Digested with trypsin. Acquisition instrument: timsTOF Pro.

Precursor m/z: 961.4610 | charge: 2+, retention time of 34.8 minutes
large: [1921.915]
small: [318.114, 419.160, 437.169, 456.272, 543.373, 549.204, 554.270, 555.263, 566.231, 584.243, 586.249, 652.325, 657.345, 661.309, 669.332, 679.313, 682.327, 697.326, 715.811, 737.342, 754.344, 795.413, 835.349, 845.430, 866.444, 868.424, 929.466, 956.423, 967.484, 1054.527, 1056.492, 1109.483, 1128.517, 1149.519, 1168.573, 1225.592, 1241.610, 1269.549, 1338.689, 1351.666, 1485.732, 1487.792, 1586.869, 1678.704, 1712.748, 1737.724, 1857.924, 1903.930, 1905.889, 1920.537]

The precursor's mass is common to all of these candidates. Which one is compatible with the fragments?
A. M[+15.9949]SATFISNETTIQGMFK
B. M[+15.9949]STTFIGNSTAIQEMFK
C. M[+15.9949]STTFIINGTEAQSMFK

B fits best. Counting the matched b and y ions gives 3 for A, 14 for B and 6 for C.

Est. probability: 99%
Labelled peaks: 318.114 b3-H2O; 419.160 b4-H2O; 437.169 b4; 554.270 y4; 566.231 b5-H2O; 584.243 b5; 669.332 a6; 679.313 b6-H2O; 682.327 y5; 697.326 b6; 754.344 b7; 795.413 y6; 866.444 y7; 929.466 precursor-CH4SO++; 967.484 y8; 1054.527 y9; 1109.483 b11-H2O; 1168.573 y10; 1225.592 y11; 1338.689 y12; 1485.732 y13; 1921.915 precursor